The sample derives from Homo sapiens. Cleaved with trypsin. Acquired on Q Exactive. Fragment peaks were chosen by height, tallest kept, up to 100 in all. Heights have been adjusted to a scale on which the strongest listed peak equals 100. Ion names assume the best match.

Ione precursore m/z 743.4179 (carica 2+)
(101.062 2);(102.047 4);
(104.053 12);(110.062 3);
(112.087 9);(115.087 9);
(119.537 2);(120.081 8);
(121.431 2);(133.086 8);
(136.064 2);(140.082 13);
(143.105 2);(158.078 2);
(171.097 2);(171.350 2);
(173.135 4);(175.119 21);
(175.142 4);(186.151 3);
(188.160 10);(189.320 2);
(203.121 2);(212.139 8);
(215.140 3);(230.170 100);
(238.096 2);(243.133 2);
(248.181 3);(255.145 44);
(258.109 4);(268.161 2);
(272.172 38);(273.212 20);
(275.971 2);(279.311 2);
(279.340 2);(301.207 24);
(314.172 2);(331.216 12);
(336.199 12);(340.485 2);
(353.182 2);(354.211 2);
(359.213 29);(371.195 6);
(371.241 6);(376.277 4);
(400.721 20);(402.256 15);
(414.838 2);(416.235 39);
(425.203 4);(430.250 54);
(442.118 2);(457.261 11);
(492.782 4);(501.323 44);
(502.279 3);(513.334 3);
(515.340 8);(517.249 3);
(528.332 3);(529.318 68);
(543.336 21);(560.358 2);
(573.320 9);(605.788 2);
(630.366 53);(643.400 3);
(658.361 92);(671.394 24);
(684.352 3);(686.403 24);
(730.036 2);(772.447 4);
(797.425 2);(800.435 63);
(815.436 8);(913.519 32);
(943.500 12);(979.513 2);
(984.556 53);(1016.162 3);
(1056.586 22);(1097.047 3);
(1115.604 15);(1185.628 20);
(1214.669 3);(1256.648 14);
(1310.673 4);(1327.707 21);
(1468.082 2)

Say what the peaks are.
175.119: y1, 272.172: y2, 371.241: y3, 502.279: y4, 573.320: y5, 686.403: y6, 943.500: y8, 1056.586: y9, 1185.628: y10, 301.207: b1, 430.250: b2, 543.336: b3, 671.394: b4, 800.435: b5, 913.519: b6, 984.556: b7, 1115.604: b8, 1214.669: b9, 255.145: y2-NH3, 354.211: y3-NH3, 273.212: a1, 402.256: a2, 515.340: a3, 643.400: a4, 215.140: internal EI-CO, 243.133: internal EI, 258.109: internal QE, 314.172: internal ELA, 353.182: internal EIQ-H2O, 371.195: internal EIQ, 104.053: imm. M, 112.087: imm. R-NH3, 230.170: whole tag

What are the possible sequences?
1) (tmt)-AEIQELAMVPR (99%)

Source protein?
DNA-directed RNA polymerase II subunit RPB1 (POLR2A, P24928), residues 513 to 523.

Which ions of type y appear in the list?
y1, y2, y3, y4, y5, y6, y8, y9 and y10.

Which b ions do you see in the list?
b1, b2, b3, b4, b5, b6, b7, b8 and b9.

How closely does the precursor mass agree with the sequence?
By calculation the m/z is 743.4185, which means an error of -0.8 ppm.